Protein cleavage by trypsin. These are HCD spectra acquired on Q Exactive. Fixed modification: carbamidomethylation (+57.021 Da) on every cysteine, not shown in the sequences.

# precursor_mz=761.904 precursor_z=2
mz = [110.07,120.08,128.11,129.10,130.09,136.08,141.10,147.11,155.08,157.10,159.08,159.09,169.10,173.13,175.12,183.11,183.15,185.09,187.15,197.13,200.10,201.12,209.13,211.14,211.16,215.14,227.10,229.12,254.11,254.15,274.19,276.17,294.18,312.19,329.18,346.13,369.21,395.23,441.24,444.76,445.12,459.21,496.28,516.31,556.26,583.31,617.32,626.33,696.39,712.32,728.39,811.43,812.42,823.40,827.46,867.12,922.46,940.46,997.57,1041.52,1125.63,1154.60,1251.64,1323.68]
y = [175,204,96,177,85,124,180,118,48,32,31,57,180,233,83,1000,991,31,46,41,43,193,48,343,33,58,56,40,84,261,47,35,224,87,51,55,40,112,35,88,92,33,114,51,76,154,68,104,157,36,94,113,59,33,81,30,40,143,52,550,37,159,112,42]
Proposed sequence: VTAPITEN(+0.98)LSTTFK
Probability correct: 0.99
Elemental formula: C68H111N15O24
Intensity explained: 79%
Cleavages seen: 12 of 13
Residues whose order the peaks leave open: V1-T2
Peak labels:
ion	m/z
imm(F)	120.08
y1-H2O	129.10
y1-NH3	130.09
internal AP-CO	141.10
y1	147.11
internal AP	169.10
a2	173.13
b2-H2O	183.11
internal PI-CO	183.15
internal IT-CO	187.15
internal IT-H2O	197.13
b2	201.12
internal PI	211.14
internal IT	215.14
internal N(+0.98)L	229.12
b3-H2O	254.15
y2-H2O	276.17
y2	294.18
internal PIT	312.19
internal TEN(+0.98)	346.13
b4	369.21
y3	395.23
internal PITE	441.24
internal ITEN(+0.98)	459.21
y4	496.28
internal PITEN(+0.98)	556.26
y5	583.31
y11-H2O²⁺	617.32
y11²⁺	626.33
y6	696.39
y7	811.43
y8-H2O	922.46
y8	940.46
y9	1041.52
y10	1154.60
y11	1251.64